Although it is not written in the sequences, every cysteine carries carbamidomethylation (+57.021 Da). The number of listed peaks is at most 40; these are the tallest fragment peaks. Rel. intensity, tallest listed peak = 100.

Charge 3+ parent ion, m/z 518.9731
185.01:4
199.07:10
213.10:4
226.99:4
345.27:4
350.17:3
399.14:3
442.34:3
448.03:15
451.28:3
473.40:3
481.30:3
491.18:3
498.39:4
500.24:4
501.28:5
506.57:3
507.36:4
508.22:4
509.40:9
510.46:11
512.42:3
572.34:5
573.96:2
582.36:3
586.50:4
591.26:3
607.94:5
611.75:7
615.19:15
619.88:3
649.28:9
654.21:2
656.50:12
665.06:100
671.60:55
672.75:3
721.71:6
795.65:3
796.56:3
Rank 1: LINAIELKKPQCK 99%
Modifications: only the fixed ones | Chemical formula: C69H123N19O19S | Calculated mass: 1553.8963 Da | Source protein: Methionine--tRNA ligase, cytoplasmic (Mars1, Q68FL6) | Neutral mass: 1553.897 Da | Residues whose order the peaks leave open: I5-E6, L7-K8, P10-K13
Peaks accounted for:
y7 2+ 451.28
y9 2+ 572.34
y10 2+ 607.94
y11 2+ 665.06
b8 2+ 448.03
b9 2+ 512.42
a2 199.07

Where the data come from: organism=Mus musculus. Experimental condition: strain: 4T1; material: extracellular vesicles; treatment: vehicle (cremophor); time: 72 h; medium: EV-depleted medium with 5% FBS. MS/MS acquired on LTQ Orbitrap Elite. The fragment scans are low resolution (about ±0.5 m/z).